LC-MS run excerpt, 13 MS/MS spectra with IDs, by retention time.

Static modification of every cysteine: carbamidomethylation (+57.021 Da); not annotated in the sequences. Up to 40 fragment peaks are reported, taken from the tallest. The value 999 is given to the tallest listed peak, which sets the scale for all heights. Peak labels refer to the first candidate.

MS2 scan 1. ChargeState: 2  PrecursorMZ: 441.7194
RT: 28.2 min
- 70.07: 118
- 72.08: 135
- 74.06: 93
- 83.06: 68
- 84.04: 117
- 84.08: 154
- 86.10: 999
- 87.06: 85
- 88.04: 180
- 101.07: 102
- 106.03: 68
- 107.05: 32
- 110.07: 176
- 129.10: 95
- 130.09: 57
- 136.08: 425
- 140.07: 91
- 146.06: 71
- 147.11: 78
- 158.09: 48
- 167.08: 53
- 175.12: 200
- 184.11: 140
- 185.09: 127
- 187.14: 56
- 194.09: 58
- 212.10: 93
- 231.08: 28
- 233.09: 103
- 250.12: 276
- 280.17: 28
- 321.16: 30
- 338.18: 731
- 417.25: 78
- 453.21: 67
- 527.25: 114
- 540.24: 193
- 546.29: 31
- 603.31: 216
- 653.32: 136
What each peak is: 175.12 = y1+ | 338.18 = y2+ | 453.21 = y3+ | 540.24 = y4+ | 653.32 = y5+ | 158.09 = y1-NH3+ | 321.16 = y2-NH3+ | 212.10 = b2-H2O+ | 527.25 = b5-H2O+ | 101.07 = a1+ | 74.06 = immonium T | 84.04 = immonium Q-NH3 | 86.10 = immonium L/I | 88.04 = immonium D | 136.08 = immonium Y
Proposed peptides:
* QTLSDYR - 0.99

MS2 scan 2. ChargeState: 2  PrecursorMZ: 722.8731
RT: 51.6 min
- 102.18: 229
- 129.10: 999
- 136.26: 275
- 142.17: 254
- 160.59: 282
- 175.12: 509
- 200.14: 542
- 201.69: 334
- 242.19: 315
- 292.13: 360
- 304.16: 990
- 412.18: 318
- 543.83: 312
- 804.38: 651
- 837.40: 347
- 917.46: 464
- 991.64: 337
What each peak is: 175.12 = y1+ | 304.16 = y2+ | 804.38 = y7+ | 917.46 = y8+ | 412.18 = b4-NH3+
Proposed peptides:
* KGDQVIAQVSDER - 0.90

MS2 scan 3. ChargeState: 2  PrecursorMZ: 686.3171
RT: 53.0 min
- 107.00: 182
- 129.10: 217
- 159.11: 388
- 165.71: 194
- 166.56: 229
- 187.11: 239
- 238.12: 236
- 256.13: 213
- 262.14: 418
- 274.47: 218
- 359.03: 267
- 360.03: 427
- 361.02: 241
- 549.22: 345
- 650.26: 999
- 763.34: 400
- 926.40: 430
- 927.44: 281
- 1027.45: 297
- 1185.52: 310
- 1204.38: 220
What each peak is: 262.14 = y2+ | 549.22 = y5+ | 650.26 = y6+ | 763.34 = y7+ | 926.40 = y8+ | 1027.45 = y9+ | 1185.52 = y11+ | 187.11 = b2+ | 129.10 = y1-H2O+ | 256.13 = b3-H2O+ | 159.11 = a2+
Proposed peptides:
* VSSATYITGDDDK - 0.99

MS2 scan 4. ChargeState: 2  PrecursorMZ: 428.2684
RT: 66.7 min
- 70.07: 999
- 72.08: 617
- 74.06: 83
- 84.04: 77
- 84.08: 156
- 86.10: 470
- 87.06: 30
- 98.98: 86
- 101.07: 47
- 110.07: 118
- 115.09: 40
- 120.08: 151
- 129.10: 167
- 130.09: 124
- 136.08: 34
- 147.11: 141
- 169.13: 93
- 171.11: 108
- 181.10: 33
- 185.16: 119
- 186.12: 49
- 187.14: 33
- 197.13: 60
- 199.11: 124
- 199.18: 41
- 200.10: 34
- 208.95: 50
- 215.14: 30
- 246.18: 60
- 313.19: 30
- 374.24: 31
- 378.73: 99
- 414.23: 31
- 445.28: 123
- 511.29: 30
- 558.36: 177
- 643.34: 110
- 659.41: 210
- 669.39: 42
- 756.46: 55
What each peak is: 147.11 = y1+ | 246.18 = y2+ | 374.24 = y3+ | 445.28 = y4+ | 558.36 = y5+ | 659.41 = y6+ | 756.46 = y7+ | 378.73 = y7++ | 197.13 = b2+ | 129.10 = y1-H2O+ | 130.09 = y1-NH3+ | 169.13 = a2+ | 171.11 = internal PT-CO | 181.10 = internal PT-H2O | 187.14 = internal TL-CO | 199.11 = internal PT | 200.10 = internal AQ | 215.14 = internal TL | 313.19 = internal LAQ | 414.23 = internal TLAQ | 511.29 = internal PTLAQ | 70.07 = immonium P | 72.08 = immonium V | 74.06 = immonium T | 84.04 = immonium Q-NH3 | 84.08 = immonium K-NH3 | 86.10 = immonium L/I | 101.07 = immonium Q
Proposed peptides:
* VPTLAQVK - 0.99

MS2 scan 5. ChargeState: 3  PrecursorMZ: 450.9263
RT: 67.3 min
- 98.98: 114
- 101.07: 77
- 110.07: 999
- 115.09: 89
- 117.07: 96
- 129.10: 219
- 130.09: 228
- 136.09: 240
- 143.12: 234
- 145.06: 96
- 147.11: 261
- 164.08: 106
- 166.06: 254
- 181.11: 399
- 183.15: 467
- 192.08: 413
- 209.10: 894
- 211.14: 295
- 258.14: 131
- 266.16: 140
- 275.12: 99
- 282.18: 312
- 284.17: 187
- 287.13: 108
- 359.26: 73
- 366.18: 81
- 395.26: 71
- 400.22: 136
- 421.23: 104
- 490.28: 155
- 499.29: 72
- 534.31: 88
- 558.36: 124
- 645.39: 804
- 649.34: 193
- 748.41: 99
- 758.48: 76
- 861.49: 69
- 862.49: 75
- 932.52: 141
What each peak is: 147.11 = y1+ | 284.17 = y2+ | 421.23 = y3+ | 534.31 = y4+ | 649.34 = y5+ | 748.41 = y6+ | 861.49 = y7+ | 932.52 = y8+ | 209.10 = b2+ | 490.28 = b5+ | 129.10 = y1-H2O+ | 130.09 = y1-NH3+ | 266.16 = y2-H2O+ | 400.22 = b8-H2O++ | 181.11 = a2+ | 183.15 = internal PL-CO | 211.14 = internal PL | 275.12 = internal HH | 282.18 = internal PLA | 366.18 = internal DLH | 395.26 = internal PLAL | 110.07 = immonium H | 862.49 = y7+ M+1
Proposed peptides:
* AHPLALVDLHHK - 0.99
Looks chimeric with: SGISAQLVK (2+), giving 145.06 = b2+ | 258.14 = b3+ | 359.26 = y3+ | 558.36 = y5+ | 645.39 = y6+ | 758.48 = y7+

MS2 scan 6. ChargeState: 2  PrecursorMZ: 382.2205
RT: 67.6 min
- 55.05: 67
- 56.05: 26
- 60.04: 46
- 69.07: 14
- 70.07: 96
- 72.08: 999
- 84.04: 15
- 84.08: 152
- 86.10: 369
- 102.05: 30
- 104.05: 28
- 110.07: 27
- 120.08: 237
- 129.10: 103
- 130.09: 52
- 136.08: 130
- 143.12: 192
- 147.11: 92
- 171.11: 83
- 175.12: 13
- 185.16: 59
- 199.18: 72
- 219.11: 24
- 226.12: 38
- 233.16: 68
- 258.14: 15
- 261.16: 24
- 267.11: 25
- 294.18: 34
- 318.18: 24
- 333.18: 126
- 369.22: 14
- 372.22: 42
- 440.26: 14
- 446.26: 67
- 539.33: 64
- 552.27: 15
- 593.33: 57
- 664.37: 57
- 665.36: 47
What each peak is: 147.11 = y1+ | 333.18 = y3+ | 446.26 = y4+ | 593.33 = y5+ | 664.37 = y6+ | 171.11 = b2+ | 318.18 = b3+ | 129.10 = y1-H2O+ | 130.09 = y1-NH3+ | 258.14 = y2-H2O+ | 143.12 = a2+ | 219.11 = internal AF | 233.16 = internal FI-CO | 261.16 = internal FI | 72.08 = immonium V | 84.04 = immonium E-H2O | 84.08 = immonium K-NH3 | 86.10 = immonium L/I | 102.05 = immonium E | 120.08 = immonium F
Proposed peptides:
* VAFIGEK - 0.99

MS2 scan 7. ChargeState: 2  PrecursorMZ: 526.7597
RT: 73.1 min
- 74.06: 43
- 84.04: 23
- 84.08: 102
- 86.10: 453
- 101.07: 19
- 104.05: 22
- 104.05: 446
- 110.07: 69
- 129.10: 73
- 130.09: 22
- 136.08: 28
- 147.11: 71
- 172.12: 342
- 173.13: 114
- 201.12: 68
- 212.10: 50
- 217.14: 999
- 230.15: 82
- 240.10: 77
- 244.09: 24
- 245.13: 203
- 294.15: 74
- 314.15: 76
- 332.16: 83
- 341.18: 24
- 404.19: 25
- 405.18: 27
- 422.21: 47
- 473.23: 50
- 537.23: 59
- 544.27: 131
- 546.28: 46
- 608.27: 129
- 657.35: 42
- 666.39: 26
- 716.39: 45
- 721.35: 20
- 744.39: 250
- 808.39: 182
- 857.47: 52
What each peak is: 147.11 = y1+ | 294.15 = y2+ | 422.21 = y3+ | 537.23 = y4+ | 608.27 = y5+ | 721.35 = y6+ | 808.39 = y7+ | 245.13 = b2+ | 332.16 = b3+ | 129.10 = y1-H2O+ | 130.09 = y1-NH3+ | 230.15 = y2-CH4SO+ | 404.19 = y3-H2O+ | 405.18 = y3-NH3+ | 473.23 = y4-CH4SO+ | 544.27 = y5-CH4SO+ | 744.39 = y7-CH4SO+ | 857.47 = y8-CH4SO+ | 314.15 = b3-H2O+ | 217.14 = a2+ | 173.13 = internal LS-CO | 201.12 = internal LS | 244.09 = internal DQ | 84.04 = immonium Q-NH3 | 84.08 = immonium K-NH3 | 86.10 = immonium L/I | 101.07 = immonium Q | 104.05 = immonium M
Proposed peptides:
* MLSLADQM(ox)K - 0.99

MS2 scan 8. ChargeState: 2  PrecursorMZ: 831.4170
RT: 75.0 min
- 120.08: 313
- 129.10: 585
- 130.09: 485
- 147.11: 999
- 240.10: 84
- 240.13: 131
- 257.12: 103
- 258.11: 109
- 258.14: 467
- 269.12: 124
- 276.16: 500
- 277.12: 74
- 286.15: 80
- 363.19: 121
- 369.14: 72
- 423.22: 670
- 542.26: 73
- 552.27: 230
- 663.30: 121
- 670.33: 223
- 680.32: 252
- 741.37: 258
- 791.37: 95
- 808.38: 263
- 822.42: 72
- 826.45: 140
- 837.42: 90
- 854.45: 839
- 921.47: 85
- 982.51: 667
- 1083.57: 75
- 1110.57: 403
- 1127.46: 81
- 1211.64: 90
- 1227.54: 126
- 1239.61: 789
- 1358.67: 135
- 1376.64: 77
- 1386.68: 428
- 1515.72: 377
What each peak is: 147.11 = y1+ | 276.16 = y2+ | 423.22 = y3+ | 552.27 = y4+ | 680.32 = y5+ | 808.38 = y6+ | 921.47 = y7+ | 286.15 = b2+ | 542.26 = b4+ | 670.33 = b5+ | 741.37 = b6+ | 854.45 = b7+ | 982.51 = b8+ | 1110.57 = b9+ | 1239.61 = b10+ | 1386.68 = b11+ | 1515.72 = b12+ | 129.10 = y1-H2O+ | 130.09 = y1-NH3+ | 258.14 = y2-H2O+ | 663.30 = y5-NH3+ | 791.37 = y6-NH3+ | 1358.67 = y11-H2O+ | 269.12 = b2-NH3+ | 837.42 = b7-NH3+ | 826.45 = a7+ | 822.42 = parent-H2O++ | 240.10 = internal QE-H2O | 257.12 = internal QQ | 258.11 = internal QE | 277.12 = internal EF | 120.08 = immonium F
Proposed peptides:
* ERQQQALQQEFEK - 0.99

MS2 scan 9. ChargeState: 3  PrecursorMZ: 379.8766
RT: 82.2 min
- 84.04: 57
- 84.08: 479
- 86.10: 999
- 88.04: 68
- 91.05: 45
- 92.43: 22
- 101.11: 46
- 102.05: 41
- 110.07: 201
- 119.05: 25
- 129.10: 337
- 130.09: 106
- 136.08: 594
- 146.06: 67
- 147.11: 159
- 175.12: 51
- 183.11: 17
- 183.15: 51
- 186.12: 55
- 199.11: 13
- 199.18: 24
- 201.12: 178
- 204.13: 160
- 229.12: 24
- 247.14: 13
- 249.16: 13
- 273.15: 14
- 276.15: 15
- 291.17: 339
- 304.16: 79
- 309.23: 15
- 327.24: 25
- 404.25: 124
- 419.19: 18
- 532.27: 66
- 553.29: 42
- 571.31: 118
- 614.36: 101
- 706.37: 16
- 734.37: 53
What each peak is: 147.11 = y1+ | 204.13 = y2+ | 291.17 = y3+ | 404.25 = y4+ | 327.24 = b3+ | 571.31 = b5+ | 734.37 = b6+ | 129.10 = y1-H2O+ | 130.09 = y1-NH3+ | 186.12 = y2-H2O+ | 273.15 = y3-H2O+ | 309.23 = b3-H2O+ | 553.29 = b5-H2O+ | 101.11 = a1+ | 706.37 = a6+ | 183.11 = internal LS-H2O | 201.12 = internal LS | 229.12 = internal VE | 84.04 = immonium E-H2O | 84.08 = immonium K-NH3 | 86.10 = immonium L/I | 88.04 = immonium D | 102.05 = immonium E | 136.08 = immonium Y
Proposed peptides:
* KVVEDYLSGK - 0.99

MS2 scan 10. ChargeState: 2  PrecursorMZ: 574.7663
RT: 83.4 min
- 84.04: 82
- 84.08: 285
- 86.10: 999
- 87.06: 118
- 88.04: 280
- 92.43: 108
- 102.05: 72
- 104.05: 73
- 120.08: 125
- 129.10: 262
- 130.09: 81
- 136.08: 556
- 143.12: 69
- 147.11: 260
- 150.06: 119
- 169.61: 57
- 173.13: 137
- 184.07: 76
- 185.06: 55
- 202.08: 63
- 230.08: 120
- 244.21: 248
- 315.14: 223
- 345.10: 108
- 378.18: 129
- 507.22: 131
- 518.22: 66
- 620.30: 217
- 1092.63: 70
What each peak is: 147.11 = y1+ | 378.18 = y3+ | 507.22 = y4+ | 230.08 = b2+ | 345.10 = b3+ | 129.10 = y1-H2O+ | 130.09 = y1-NH3+ | 87.06 = a1+ | 202.08 = a2+ | 84.04 = immonium E-H2O | 84.08 = immonium K-NH3 | 86.10 = immonium L/I | 88.04 = immonium D | 102.05 = immonium E
Proposed peptides:
* NDDALLECAK - 0.99

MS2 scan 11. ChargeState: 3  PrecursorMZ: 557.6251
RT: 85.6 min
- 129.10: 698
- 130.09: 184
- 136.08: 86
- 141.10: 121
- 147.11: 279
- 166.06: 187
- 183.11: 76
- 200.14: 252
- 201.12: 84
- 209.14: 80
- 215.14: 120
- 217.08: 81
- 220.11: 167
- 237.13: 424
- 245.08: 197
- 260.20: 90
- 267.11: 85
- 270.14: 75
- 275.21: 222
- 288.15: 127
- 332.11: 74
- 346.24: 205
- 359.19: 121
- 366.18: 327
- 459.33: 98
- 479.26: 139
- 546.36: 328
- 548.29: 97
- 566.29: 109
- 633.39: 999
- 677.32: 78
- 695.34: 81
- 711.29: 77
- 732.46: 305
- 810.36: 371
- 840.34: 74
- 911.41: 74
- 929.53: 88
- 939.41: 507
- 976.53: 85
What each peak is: 147.11 = y1+ | 275.21 = y2+ | 346.24 = y3+ | 459.33 = y4+ | 546.36 = y5+ | 633.39 = y6+ | 732.46 = y7+ | 976.53 = y9+ | 237.13 = b2+ | 366.18 = b3+ | 479.26 = b4+ | 566.29 = b5+ | 695.34 = b6+ | 810.36 = b7+ | 939.41 = b8+ | 129.10 = y1-H2O+ | 130.09 = y1-NH3+ | 548.29 = b5-H2O+ | 677.32 = b6-H2O+ | 209.14 = a2+ | 911.41 = a8+ | 183.11 = internal LS-H2O | 200.14 = internal AK | 201.12 = internal LS | 217.08 = internal SE | 245.08 = internal ED | 267.11 = internal HE | 270.14 = internal SSI-H2O | 288.15 = internal SSI | 332.11 = internal SED | 359.19 = internal SSIA
Proposed peptides:
* VHELSEDEVSSIAKK - 0.99

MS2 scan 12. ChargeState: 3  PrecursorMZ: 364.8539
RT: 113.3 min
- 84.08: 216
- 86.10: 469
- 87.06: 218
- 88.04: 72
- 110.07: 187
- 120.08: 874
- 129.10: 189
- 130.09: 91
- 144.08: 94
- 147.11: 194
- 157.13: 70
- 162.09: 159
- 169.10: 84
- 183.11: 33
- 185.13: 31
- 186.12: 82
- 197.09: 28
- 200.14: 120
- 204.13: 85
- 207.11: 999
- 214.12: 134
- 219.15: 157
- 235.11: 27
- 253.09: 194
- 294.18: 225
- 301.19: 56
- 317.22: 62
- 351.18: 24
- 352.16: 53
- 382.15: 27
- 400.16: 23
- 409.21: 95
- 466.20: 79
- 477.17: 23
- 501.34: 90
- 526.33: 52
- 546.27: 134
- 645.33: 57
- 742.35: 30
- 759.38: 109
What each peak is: 147.11 = y1+ | 294.18 = y2+ | 409.21 = y3+ | 546.27 = y4+ | 645.33 = y5+ | 759.38 = y6+ | 235.11 = b2+ | 129.10 = y1-H2O+ | 130.09 = y1-NH3+ | 742.35 = y6-NH3+ | 207.11 = a2+ | 186.12 = internal VN-CO | 214.12 = internal VN | 253.09 = internal HD | 351.18 = internal NVH | 352.16 = internal VHD | 400.16 = internal HDF | 466.20 = internal NVHD | 84.08 = immonium K-NH3 | 87.06 = immonium N | 88.04 = immonium D | 110.07 = immonium H | 120.08 = immonium F
Proposed peptides:
* SFVNVHDFK - 0.99

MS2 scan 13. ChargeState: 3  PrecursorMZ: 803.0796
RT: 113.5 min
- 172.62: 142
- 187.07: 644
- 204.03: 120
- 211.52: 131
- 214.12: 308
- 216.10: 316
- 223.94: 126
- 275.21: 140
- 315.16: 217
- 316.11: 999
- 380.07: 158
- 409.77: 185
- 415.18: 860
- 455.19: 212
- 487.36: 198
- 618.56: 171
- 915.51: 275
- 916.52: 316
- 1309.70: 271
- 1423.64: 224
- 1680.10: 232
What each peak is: 275.21 = y2+ | 487.36 = y4+ | 915.51 = y8+ | 187.07 = b2+ | 316.11 = b3+ | 415.18 = b4+
Proposed peptides:
* ADEVIVDDDKYTKPSDEVLKK - 0.90

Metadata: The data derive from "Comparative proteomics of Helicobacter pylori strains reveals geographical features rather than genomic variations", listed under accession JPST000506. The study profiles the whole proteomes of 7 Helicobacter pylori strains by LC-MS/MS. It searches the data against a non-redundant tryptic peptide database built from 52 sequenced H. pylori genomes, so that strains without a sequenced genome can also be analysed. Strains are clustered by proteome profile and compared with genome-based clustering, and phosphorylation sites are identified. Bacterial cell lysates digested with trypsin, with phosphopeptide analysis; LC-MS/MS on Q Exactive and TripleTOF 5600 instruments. Recorded for this sample: organism: Helicobacter pylori. Proteins were cut into peptides with trypsin.